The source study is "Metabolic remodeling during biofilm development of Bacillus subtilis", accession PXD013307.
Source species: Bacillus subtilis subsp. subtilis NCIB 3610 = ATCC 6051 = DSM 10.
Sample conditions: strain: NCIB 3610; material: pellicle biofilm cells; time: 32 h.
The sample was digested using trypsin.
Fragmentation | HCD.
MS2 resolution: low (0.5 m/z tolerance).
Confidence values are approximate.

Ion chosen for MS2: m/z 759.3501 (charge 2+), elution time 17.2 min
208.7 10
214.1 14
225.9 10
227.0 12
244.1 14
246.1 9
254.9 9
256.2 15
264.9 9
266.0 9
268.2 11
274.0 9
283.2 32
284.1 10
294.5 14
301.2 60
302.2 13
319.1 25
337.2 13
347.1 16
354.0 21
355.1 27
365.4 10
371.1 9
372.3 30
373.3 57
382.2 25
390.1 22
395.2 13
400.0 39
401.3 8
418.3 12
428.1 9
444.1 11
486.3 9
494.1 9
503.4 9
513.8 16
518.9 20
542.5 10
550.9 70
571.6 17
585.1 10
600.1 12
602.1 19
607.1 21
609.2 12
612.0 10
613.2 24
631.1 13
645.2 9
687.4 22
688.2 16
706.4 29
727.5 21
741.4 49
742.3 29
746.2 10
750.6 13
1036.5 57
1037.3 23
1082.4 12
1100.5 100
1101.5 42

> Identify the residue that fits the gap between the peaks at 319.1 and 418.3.
For a gap of 99.2, the match is valine (V), with residue mass 99.1.

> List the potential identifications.
- GSSSVPEQHDVTM(ox)K - 99%

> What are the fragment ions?
b3-H2O 214.1 | b4-H2O 301.2 | b4 319.1 | a5 390.1 | y3 395.2 | b5-H2O 400.0 | b5 418.3 | y9²⁺ 550.9 | y5 609.2 | y12²⁺ 687.4 | y6 746.2 | precursor-H2O²⁺ 750.6 | y9 1100.5 | y9 iso1 1101.5

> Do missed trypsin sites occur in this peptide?
Missed cleavages: none.